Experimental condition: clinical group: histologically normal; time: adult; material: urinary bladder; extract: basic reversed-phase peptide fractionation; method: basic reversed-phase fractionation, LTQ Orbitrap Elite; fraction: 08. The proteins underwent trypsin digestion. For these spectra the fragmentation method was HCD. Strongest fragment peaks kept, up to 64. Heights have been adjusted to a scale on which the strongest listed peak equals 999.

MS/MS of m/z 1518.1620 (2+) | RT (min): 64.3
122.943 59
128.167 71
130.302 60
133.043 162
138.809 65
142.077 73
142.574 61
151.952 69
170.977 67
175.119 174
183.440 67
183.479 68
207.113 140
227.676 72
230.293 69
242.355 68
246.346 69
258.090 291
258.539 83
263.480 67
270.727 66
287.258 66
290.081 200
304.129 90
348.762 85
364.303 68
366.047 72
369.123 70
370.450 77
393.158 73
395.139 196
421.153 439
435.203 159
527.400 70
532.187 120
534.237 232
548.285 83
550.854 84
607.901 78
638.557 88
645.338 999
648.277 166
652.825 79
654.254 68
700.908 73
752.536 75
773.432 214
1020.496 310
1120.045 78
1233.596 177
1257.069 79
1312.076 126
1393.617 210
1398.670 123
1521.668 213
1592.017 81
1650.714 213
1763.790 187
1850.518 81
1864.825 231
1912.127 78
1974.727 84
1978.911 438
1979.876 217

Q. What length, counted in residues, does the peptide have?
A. It contains 24 residues.

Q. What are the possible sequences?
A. AYC[Carbamidomethyl]EPC[Carbamidomethyl]YINTLEQC[Carbamidomethyl]NVC[Carbamidomethyl]SKPIMER
Est. probability: 0.99
Other contenders: none close

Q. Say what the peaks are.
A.
- y(1), 175.119
- y(3), 435.203
- y(4), 548.285
- y(5), 645.338
- y(6), 773.432
- y(8), 1020.496
- y(10), 1233.596
- y(11), 1393.617
- y(12), 1521.668
- y(13), 1650.714
- y(14), 1763.790
- y(16), 1978.911
- b(3), 395.139
- y(21)-18^2, 1312.076
- a(2), 207.113
- internal PC[Carbamidomethyl], 258.090
- internal C[Carbamidomethyl]E, 290.081
- internal PC[Carbamidomethyl]Y, 421.153
- internal PC[Carbamidomethyl]YI, 534.237
- internal PC[Carbamidomethyl]YIN, 648.277
- immonium C(cam), 133.043

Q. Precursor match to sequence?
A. Theoretical m/z = 1518.1630, thus error = -0.7 ppm.

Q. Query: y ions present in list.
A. y1, y3, y4, y5, y6, y8, y10, y11, y12, y13, y14 and y16.

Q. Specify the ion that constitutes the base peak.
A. The ion y(5) gives the peak at m/z 645.338; it corresponds to the last 5 residues (PIMER), charge 1+.

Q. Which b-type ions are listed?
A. b3.